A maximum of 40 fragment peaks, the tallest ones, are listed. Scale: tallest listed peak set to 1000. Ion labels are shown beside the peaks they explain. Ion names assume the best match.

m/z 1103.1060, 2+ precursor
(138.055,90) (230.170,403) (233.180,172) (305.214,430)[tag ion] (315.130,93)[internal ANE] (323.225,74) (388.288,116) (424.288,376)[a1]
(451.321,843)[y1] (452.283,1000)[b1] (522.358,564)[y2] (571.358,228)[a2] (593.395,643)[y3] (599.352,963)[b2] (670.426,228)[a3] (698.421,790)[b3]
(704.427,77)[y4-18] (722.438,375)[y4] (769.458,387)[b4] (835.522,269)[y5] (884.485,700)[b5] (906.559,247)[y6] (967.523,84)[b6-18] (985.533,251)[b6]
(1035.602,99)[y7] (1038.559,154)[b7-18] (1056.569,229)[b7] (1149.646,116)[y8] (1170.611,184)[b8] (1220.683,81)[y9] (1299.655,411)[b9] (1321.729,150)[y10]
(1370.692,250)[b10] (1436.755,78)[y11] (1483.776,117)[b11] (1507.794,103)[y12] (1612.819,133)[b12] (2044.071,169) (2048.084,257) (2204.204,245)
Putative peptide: [+304.2071]-FFVADTANEALEAAK[+304.2071] (prob. 0.99)
Mods: a TMTpro tag on the N-terminus and a TMTpro tag on K15
Chemical formula: C88[13C]14H159N19[15N]4O30
Theoretical neutral mass: 2204.1974 Da
Error: +0.0 ppm
Matched intensity: 87%
Bonds covered: 14 of 14
Neutral mass: 2204.197 Da
Order not fixed by the main ion series: none

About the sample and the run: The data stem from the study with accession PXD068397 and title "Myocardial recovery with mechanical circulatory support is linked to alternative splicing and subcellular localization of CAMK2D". Sample from Homo sapiens. The peptides result from digestion with trypsin. Mass spectrometer used: Q Exactive HF-X. The software merged each recognised isotope cluster into one peak at charge 1.